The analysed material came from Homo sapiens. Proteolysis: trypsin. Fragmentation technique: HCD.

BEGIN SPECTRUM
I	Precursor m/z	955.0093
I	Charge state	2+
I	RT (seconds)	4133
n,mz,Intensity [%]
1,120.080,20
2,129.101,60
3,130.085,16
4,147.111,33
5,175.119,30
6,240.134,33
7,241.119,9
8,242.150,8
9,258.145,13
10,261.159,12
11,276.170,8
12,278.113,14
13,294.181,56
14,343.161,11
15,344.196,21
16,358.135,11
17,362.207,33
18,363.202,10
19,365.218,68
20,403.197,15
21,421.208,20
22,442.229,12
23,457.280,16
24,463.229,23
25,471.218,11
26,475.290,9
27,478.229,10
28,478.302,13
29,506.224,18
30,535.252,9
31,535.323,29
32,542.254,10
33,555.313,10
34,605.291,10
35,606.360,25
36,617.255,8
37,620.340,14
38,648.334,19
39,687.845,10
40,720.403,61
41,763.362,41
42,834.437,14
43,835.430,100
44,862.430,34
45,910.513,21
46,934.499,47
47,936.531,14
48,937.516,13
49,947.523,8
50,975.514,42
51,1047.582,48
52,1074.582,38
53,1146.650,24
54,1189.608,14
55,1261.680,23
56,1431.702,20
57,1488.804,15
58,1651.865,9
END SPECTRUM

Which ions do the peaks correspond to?
147.11 → y1
294.18 → y2
365.22 → y3
478.30 → y4
535.32 → y5
606.36 → y6
720.40 → y7
835.43 → y8
934.50 → y9
1047.58 → y10
1146.65 → y11
1261.68 → y12
1488.80 → y15
1651.87 → y16
258.15 → b2
421.21 → b3
478.23 → b4
535.25 → b5
648.33 → b6
763.36 → b7
862.43 → b8
975.51 → b9
1074.58 → b10
1189.61 → b11
687.85 → b13++
1431.70 → b14
129.10 → y1-H2O
130.09 → y1-NH3
276.17 → y2-H2O
240.13 → b2-H2O
241.12 → b2-NH3
403.20 → b3-H2O
620.34 → a6
834.44 → a8
947.52 → a9
242.15 → int AGI
278.11 → int YGG
343.16 → int GGLD
358.14 → int N[Deamidated]NAG
442.23 → int LVN[Deamidated]N
120.08 → immonium F

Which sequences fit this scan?
KEYGGLDVLVN[Deamidated]NAGIAFK, high, 99%

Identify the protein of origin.
Carbonyl reductase [NADPH] 1 (CBR1, P16152), residues 79 to 96.

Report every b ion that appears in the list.
b2, b3, b4, b5, b6, b7, b8, b9, b10, b11, b13 and b14.

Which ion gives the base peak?
The peak at m/z 835.430 is y8: the last 8 residues (NNAGIAFK), charge 1+.